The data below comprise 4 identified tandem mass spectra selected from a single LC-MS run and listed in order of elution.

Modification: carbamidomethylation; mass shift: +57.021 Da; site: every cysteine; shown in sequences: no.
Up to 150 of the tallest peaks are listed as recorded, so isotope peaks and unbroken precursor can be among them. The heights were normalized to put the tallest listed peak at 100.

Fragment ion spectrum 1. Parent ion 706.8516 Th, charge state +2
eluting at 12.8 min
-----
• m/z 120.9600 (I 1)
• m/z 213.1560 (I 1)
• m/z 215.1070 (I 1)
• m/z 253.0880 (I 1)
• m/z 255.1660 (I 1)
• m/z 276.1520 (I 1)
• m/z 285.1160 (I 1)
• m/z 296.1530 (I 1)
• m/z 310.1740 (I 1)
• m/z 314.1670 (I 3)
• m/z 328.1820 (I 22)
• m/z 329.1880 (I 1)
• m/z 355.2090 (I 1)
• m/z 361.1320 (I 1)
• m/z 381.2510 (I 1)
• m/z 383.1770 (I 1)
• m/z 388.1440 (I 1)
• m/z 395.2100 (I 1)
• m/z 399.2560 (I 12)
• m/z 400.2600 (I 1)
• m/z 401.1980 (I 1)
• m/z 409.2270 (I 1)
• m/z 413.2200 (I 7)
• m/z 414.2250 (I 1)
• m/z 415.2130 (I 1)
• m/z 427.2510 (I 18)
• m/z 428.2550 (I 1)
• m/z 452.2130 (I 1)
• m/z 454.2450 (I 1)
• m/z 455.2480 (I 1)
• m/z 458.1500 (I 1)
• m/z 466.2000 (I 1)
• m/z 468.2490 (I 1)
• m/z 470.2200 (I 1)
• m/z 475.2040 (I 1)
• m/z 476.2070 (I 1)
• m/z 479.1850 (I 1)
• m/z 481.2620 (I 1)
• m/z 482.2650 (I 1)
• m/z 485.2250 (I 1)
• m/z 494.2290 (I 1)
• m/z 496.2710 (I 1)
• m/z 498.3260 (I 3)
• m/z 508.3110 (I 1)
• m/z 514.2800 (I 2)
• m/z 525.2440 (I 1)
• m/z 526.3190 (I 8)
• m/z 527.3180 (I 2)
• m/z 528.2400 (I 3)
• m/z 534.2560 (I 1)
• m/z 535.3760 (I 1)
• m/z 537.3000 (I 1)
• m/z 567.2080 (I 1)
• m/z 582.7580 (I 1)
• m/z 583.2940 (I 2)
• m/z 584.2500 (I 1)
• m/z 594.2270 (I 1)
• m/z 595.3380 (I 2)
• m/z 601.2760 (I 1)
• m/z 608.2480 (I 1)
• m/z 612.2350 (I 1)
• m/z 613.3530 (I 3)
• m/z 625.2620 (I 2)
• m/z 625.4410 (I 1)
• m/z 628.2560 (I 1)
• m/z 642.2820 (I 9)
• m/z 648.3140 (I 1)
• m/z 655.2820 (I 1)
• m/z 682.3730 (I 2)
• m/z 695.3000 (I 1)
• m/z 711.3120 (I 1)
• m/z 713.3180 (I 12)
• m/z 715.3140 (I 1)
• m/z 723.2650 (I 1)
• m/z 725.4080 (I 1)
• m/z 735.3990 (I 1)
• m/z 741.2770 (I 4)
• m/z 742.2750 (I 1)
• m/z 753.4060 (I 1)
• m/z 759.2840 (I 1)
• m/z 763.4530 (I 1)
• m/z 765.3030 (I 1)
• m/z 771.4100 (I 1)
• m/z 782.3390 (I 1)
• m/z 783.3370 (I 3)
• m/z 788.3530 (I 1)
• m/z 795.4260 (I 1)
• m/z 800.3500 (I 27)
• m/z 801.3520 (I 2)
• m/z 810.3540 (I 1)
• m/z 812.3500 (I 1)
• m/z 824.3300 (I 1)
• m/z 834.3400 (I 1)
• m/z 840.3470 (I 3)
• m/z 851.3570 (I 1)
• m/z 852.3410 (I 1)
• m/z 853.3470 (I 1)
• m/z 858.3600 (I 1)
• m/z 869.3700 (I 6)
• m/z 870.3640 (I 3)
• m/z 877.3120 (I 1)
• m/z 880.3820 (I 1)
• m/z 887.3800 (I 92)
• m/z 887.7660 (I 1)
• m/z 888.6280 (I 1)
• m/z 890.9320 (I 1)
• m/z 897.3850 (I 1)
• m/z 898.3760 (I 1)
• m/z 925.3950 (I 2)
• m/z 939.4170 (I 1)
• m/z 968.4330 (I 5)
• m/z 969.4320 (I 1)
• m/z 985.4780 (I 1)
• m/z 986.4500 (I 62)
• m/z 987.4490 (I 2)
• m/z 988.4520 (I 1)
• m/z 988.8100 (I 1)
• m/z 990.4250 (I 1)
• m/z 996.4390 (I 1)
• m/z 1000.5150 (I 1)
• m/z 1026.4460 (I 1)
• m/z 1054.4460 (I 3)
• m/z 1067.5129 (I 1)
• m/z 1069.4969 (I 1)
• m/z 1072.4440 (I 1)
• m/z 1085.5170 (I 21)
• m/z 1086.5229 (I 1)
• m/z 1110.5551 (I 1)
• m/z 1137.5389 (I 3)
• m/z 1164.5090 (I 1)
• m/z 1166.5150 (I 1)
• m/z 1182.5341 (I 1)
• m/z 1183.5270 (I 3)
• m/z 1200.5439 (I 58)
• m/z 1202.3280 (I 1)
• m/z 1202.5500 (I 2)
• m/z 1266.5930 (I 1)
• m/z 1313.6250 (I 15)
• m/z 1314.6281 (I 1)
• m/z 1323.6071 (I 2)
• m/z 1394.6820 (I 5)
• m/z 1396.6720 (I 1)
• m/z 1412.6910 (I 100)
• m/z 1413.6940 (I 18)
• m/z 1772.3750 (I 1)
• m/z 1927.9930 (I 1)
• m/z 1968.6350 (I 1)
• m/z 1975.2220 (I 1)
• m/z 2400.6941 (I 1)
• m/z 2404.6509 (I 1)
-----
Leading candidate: VIDVVSSANDHEK (99%)
Molecular formula: C59H97N17O23
Peak identities:
1412.6910 → parent
887.3800 → y8
986.4500 → y9
1200.5439 → y11
800.3500 → y7
328.1820 → b3
1085.5170 → y10
427.2510 → b4
1413.6940 → parent isotope
1313.6250 → y12
713.3180 → y6
399.2560 → a4
642.2820 → y5
526.3190 → b5
869.3700 → y8-H2O
968.4330 → y9-H2O
1183.5270 → y11-NH3
498.3260 → a5
528.2400 → y4
314.1670 → int DVV
1137.5389 → b11
613.3530 → b6
595.3380 → b6-H2O
682.3730 → b7-H2O
987.4490 → y9 isotope
801.3520 → y7 isotope
527.3180 → b5 isotope
625.2620 → y5-NH3
1182.5341 → y11-H2O
1067.5129 → y10-H2O
1266.5930 → b12
695.3000 → y6-H2O
969.4320 → y9-H2O isotope
401.1980 → int DVVS
753.4060 → b8-H2O
213.1560 → b2
988.4520 → y9 2nd isotope
782.3390 → y7-H2O
1086.5229 → y10 isotope
648.3140 → y12-H2O(2+)
276.1520 → y2
400.2600 → a4 isotope
329.1880 → b3 isotope
508.3110 → b5-H2O
428.2550 → b4 isotope
388.1440 → int SAND
310.1740 → b3-H2O
1314.6281 → y12 isotope
534.2560 → y10-H2O(2+)

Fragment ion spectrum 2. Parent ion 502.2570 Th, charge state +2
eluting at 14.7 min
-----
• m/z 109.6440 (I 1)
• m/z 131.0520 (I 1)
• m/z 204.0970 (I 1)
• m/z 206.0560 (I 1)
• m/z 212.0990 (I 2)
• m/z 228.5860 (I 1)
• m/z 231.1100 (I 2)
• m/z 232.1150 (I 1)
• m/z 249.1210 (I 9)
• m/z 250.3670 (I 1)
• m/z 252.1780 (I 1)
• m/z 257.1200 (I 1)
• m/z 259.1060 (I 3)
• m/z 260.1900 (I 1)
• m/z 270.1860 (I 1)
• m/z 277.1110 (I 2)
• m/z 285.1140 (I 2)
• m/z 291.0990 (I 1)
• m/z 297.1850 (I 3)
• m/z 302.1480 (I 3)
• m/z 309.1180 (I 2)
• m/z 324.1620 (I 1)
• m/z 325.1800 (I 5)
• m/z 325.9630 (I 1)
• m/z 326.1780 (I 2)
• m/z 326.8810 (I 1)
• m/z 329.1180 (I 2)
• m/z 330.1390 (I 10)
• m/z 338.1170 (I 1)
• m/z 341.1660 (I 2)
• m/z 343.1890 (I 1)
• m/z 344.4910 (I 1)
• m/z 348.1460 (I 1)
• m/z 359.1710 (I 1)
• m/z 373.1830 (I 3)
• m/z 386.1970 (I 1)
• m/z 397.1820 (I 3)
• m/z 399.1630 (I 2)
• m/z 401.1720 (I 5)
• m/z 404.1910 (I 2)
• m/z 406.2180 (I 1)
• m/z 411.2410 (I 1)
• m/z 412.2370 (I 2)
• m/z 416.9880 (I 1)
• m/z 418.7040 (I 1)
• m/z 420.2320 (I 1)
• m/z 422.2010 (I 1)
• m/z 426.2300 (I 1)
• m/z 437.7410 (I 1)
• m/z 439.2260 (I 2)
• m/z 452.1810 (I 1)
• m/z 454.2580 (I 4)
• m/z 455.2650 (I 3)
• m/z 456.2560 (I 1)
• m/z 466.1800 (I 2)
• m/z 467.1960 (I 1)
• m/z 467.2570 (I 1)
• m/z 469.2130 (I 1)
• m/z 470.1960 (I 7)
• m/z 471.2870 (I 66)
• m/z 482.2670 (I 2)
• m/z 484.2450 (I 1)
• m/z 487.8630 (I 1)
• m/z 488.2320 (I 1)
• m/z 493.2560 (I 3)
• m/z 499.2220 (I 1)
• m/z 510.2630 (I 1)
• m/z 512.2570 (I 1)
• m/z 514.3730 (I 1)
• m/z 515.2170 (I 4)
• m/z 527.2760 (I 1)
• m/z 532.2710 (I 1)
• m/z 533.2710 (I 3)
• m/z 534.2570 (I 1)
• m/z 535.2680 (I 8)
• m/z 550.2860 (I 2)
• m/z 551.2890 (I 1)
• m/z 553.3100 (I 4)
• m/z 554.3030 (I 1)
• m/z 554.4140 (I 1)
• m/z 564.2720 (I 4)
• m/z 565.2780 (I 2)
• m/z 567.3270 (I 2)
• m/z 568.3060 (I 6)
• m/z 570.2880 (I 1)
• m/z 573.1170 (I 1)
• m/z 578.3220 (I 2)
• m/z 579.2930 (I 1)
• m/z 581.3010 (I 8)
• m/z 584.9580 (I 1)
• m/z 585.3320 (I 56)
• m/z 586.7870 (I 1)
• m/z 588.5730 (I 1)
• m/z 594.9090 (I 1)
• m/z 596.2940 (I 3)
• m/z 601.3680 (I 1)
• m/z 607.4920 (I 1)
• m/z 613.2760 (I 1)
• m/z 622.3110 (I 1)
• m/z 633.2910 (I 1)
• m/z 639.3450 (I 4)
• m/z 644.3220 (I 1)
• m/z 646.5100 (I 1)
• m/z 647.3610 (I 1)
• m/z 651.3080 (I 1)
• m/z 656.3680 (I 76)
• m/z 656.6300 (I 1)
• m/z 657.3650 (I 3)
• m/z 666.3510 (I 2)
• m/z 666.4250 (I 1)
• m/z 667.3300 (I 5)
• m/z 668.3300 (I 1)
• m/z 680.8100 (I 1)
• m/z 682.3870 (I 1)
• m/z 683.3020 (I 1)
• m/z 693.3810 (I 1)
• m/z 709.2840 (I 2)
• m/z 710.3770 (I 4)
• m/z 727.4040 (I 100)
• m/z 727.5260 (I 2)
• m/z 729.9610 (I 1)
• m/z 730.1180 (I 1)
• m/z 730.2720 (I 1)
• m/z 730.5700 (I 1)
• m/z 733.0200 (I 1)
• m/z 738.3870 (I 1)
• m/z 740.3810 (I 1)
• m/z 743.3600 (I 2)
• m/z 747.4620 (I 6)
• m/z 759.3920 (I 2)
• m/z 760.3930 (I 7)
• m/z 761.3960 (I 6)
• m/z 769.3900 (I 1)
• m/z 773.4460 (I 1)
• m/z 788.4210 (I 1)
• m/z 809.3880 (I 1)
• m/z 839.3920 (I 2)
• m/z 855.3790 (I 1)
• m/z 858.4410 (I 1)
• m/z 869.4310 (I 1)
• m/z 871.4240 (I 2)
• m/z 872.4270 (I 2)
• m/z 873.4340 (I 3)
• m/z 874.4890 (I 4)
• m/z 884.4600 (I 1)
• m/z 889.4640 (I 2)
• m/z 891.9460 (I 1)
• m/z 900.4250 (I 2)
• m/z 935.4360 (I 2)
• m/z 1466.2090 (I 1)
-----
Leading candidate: EFAANPNIK (99%)
Molecular formula: C45H70N12O14
Peak identities:
727.4040 → y7
656.3680 → y6
471.2870 → y4
585.3320 → y5
330.1390 → b3-H2O
249.1210 → a2
568.3060 → y5-NH3
454.2580 → y4-NH3
639.3450 → y6-NH3
515.2170 → b5-H2O
710.3770 → y7-NH3
397.1820 → int ANPN
259.1060 → b2-H2O
493.2560 → parent-H2O(2+)
439.2260 → int NPNI
839.3920 → b8-H2O
404.1910 → int FAAN
437.7410 → y8(2+)

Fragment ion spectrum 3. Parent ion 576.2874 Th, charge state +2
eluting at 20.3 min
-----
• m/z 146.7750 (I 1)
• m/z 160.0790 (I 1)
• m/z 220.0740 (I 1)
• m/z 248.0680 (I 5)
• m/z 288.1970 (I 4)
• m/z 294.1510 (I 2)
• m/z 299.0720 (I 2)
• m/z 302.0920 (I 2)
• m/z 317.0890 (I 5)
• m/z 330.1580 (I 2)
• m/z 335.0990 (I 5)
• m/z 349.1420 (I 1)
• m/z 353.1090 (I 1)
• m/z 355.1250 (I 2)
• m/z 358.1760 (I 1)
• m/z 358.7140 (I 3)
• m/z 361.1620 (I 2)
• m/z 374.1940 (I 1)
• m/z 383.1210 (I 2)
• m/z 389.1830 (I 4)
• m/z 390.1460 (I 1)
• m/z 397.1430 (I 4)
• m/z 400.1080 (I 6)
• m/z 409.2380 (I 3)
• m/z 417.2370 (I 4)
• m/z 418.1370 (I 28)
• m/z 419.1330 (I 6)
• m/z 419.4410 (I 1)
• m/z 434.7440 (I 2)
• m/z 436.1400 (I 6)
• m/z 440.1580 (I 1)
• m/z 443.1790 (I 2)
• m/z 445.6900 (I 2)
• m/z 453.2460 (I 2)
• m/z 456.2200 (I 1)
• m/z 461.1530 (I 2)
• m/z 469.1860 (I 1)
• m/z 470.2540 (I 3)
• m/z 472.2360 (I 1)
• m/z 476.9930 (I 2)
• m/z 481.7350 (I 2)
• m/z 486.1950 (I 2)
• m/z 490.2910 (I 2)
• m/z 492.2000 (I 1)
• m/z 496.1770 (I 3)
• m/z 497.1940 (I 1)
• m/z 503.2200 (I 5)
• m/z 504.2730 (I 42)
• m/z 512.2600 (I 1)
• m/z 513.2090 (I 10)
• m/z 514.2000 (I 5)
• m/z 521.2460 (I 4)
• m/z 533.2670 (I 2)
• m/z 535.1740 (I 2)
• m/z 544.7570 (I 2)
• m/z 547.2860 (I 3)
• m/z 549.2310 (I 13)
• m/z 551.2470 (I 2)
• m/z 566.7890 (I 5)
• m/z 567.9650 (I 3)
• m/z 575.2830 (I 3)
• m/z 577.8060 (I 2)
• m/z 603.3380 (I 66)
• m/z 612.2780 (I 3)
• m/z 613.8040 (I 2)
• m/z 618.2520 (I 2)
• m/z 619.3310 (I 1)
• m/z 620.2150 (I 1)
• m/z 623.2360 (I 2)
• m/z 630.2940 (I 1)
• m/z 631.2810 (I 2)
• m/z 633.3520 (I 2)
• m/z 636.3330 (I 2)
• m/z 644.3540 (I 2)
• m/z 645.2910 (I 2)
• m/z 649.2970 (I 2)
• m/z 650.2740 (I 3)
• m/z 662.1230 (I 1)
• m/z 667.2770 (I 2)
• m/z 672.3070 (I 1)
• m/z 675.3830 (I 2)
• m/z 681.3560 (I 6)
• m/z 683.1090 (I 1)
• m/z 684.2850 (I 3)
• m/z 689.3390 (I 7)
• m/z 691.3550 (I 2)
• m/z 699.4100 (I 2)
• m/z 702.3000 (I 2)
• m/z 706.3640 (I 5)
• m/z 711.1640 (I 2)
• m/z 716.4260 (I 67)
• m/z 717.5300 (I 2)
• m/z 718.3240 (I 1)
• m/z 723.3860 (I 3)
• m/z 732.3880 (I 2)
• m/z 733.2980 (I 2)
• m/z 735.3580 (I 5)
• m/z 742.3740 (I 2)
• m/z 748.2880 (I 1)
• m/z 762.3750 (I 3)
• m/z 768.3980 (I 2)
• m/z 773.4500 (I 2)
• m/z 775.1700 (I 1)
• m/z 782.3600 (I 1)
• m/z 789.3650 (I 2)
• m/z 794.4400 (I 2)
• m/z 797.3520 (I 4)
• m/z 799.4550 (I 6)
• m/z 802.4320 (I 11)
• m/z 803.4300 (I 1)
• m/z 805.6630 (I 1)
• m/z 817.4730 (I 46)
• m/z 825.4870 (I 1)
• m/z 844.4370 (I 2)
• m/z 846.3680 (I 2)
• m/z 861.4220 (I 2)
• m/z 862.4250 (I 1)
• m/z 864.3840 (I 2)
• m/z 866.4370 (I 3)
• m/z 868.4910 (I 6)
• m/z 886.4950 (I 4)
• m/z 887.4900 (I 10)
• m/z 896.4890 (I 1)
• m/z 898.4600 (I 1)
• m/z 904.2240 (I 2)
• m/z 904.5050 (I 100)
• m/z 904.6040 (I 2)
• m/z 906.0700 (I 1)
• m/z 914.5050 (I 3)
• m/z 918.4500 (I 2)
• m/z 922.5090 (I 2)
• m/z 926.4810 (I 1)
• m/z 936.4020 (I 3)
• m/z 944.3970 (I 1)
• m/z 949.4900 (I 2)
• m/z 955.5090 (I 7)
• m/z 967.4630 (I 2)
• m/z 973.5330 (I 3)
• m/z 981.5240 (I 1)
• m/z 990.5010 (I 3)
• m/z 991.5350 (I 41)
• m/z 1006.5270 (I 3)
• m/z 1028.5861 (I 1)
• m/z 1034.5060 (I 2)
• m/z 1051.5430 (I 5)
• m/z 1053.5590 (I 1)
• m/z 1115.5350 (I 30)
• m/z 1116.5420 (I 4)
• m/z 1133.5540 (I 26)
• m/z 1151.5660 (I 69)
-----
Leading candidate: CSSTLVSELR (99%)
Molecular formula: C46H82N14O18S
Peak identities:
904.5050 → y8
1151.5660 → parent
716.4260 → y6
603.3380 → y5
817.4730 → y7
504.2730 → y4
991.5350 → y9
418.1370 → b4-H2O
549.2310 → b5
799.4550 → y7-H2O
436.1400 → b4
317.0890 → b3-H2O
248.0680 → b2
335.0990 → b3
288.1970 → y2
417.2370 → y3
886.4950 → y8-H2O
973.5330 → y9-H2O
409.2380 → y7(2+)
358.7140 → y6(2+)
846.3680 → b8-H2O
630.2940 → b6-H2O
220.0740 → a2

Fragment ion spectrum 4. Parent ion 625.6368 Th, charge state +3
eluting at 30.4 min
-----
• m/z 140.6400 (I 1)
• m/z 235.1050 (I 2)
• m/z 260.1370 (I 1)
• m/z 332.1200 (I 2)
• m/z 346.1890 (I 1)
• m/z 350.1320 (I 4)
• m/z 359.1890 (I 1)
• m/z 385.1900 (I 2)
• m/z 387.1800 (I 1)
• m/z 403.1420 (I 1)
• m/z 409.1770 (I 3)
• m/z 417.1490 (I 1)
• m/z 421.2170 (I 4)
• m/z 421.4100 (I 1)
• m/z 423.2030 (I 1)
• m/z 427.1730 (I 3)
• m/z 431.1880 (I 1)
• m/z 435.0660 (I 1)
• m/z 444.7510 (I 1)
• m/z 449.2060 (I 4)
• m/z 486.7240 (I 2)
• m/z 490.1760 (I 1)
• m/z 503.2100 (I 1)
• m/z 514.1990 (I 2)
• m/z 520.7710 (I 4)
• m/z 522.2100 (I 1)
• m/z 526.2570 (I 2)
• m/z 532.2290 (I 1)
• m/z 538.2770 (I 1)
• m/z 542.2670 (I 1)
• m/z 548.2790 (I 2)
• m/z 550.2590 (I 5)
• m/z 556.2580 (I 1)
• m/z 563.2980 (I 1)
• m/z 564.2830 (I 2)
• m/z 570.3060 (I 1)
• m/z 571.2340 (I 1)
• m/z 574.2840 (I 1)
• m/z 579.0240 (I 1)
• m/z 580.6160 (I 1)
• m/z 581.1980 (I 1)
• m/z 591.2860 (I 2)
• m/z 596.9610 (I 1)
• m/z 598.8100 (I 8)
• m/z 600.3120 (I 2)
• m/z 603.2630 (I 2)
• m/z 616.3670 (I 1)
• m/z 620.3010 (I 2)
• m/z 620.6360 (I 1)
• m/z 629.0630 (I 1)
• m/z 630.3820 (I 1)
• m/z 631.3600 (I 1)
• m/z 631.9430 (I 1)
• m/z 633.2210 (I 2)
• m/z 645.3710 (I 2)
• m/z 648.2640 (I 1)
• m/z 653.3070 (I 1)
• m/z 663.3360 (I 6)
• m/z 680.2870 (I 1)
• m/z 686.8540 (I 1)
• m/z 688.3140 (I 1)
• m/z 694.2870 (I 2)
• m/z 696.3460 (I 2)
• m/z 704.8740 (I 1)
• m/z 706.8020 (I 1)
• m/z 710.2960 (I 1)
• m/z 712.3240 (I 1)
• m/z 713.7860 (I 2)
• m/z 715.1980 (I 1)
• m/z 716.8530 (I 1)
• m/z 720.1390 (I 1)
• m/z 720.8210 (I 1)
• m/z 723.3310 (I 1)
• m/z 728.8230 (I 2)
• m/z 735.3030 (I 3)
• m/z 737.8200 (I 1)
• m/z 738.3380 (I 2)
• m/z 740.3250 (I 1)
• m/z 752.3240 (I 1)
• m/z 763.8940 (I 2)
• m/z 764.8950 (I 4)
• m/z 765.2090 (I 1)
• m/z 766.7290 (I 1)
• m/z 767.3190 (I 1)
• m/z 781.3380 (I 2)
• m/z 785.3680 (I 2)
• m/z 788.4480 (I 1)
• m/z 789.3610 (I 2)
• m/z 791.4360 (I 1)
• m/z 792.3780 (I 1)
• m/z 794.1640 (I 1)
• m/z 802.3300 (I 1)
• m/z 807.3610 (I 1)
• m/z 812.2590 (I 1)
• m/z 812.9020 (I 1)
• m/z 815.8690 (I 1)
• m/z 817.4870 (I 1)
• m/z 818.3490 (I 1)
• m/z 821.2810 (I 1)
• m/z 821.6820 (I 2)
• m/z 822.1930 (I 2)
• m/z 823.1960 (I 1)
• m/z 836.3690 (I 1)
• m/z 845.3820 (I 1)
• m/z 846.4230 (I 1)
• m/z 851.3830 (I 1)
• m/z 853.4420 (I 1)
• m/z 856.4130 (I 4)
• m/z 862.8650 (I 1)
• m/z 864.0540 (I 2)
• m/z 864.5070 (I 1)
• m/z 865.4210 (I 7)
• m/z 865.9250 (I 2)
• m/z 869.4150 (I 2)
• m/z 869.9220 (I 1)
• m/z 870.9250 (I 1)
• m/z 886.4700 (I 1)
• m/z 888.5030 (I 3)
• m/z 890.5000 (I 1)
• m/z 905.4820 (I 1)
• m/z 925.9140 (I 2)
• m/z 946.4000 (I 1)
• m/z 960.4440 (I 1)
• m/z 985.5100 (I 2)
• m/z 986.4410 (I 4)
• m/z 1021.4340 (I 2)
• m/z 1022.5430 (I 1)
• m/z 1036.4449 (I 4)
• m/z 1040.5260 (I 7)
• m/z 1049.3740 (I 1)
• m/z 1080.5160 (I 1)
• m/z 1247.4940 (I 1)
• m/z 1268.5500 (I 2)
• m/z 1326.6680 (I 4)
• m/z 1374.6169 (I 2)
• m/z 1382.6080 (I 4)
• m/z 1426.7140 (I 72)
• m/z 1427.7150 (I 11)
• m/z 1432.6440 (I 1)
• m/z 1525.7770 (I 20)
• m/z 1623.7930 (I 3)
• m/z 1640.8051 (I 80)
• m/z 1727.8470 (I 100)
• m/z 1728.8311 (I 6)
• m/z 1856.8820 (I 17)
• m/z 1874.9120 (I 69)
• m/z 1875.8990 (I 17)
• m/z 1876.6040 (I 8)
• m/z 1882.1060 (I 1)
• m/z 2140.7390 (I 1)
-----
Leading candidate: FSDVTEGVHDTAENLLK (99%)
Molecular formula: C81H127N21O30
Peak identities:
1727.8470 → y16
1640.8051 → y15
1426.7140 → y13
1874.9120 → parent
1525.7770 → y14
1427.7150 → y13 isotope
598.8100 → y11(2+)
1040.5260 → y9
663.3360 → y12(2+)
550.2590 → b5
520.7710 → y9(2+)
449.2060 → b4
350.1320 → b3
1623.7930 → y15-NH3
486.7240 → b9(2+)
332.1200 → b3-H2O
235.1050 → b2
788.4480 → y7
616.3670 → y5
570.3060 → y10(2+)
431.1880 → b4-H2O
1022.5430 → y9-H2O
532.2290 → b5-H2O

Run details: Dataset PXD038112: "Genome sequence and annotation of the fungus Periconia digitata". Organism(s): Periconia digitata. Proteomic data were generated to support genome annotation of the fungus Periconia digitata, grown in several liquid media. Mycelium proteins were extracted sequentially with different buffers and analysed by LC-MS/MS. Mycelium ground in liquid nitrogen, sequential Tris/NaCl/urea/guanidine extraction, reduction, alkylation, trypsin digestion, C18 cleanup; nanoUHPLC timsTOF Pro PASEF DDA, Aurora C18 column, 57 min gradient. Sample details: strain: Y3 (CNCM I-4278); material: mycelium. Digestion protease: trypsin. MS used: timsTOF Pro.